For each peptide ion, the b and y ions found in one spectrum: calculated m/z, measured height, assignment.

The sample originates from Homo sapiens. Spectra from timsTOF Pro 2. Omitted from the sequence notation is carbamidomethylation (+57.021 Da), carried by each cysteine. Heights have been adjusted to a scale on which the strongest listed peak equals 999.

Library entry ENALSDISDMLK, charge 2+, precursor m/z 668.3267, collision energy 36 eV
315.130	764	b3
506.264	999	y4
593.296	586	y5
706.380	612	y6
821.407	459	y7
908.439	566	y8
1021.523	367	y9

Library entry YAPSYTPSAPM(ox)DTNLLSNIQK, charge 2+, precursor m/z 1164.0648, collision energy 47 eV
419.193	805	b4
502.298	999	y4
582.256	425	b5
589.330	943	y5
683.304	812	b6
702.414	805	y6
780.356	643	b7
938.425	524	b9
1145.616	468	y10
1389.704	668	y12

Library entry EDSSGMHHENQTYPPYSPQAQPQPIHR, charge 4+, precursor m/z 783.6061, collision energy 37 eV
522.315	378	y4
677.260	999	b12(2+)
747.426	583	y6
758.792	848	b13(2+)
759.894	751	y13(2+)
808.421	634	y14(2+)
875.485	621	y7
889.952	504	y15(2+)
937.376	592	b16(2+)
946.522	231	y8
1171.633	365	y10